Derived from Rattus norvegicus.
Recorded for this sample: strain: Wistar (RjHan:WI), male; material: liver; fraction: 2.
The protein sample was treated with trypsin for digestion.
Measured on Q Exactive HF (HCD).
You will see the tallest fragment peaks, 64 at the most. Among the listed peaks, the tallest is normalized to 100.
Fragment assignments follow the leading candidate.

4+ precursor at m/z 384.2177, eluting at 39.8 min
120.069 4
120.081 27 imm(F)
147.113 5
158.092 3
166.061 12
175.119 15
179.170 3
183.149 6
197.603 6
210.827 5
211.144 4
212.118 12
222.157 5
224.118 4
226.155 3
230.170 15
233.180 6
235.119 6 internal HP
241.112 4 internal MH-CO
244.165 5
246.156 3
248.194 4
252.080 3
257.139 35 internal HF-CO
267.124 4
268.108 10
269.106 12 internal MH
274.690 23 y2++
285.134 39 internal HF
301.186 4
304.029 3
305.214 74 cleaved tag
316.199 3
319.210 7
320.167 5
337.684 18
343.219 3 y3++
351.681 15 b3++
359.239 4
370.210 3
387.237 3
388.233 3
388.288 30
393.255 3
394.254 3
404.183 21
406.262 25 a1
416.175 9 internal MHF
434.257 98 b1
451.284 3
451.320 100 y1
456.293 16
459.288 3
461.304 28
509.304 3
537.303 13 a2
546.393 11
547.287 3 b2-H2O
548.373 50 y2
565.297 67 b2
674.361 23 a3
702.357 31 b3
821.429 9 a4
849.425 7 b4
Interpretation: (tmtpro)-EMHFHPK(tmtpro) [near certain]
Modifications: a TMTpro tag on the N-terminus and a TMTpro tag on K7
Molecular formula: C58[13C]14H110N14[15N]4O16S
Monoisotopic mass: 1532.8419 Da
Precursor mass error: -0.1 ppm
Intensity explained: 68%
Bonds covered: 6 of 6
Taxon: Rattus norvegicus
Order not fixed by the main ion series: none